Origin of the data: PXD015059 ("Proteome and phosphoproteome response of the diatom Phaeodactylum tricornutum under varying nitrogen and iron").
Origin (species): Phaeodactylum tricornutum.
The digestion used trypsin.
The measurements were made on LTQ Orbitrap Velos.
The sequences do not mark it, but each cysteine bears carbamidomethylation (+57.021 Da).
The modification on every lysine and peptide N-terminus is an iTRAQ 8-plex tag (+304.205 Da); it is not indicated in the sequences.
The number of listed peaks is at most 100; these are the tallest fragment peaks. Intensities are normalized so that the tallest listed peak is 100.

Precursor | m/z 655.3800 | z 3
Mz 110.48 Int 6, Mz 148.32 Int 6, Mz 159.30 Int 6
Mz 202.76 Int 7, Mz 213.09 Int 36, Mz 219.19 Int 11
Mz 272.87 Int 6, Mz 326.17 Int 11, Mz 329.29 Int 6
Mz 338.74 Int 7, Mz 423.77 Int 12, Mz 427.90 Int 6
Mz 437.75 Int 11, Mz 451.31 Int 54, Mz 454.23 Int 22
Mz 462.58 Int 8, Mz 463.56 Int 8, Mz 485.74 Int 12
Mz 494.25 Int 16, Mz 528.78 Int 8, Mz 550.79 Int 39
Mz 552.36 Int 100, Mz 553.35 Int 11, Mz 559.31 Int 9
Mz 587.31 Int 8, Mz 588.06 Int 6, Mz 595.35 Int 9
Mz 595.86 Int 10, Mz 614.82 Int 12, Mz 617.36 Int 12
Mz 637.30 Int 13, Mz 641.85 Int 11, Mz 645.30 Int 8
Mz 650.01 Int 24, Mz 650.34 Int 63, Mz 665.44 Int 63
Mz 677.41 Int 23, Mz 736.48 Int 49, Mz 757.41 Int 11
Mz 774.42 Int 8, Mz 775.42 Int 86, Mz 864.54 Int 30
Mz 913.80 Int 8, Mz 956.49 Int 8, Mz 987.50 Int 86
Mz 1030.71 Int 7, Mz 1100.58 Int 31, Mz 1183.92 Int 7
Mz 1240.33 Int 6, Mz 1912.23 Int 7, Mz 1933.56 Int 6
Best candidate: LDAGNPDIQALTK - 99%
Modified residues: only the fixed ones | Formula: C72[13C]14H146N22[15N]2O27 | Precursor error: -0.9 ppm | Share of listed intensity explained: 56% | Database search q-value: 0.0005 | Protein match: Uncharacterized protein (PTTT1_LOCUS17549, A0A8J9X3T6) | Neutral mass: 1963.118 Da
Labelled peaks: [(552.36, "y2"), (987.50, "b7"), (775.42, "b5"), (665.44, "y3"), (451.31, "y1"), (736.48, "y4"), (213.09, "int. PD"), (1100.58, "b8"), (864.54, "y5"), (423.77, "y5-H2O++"), (326.17, "int. PDI"), (757.41, "b5-H2O"), (595.35, "y8++")]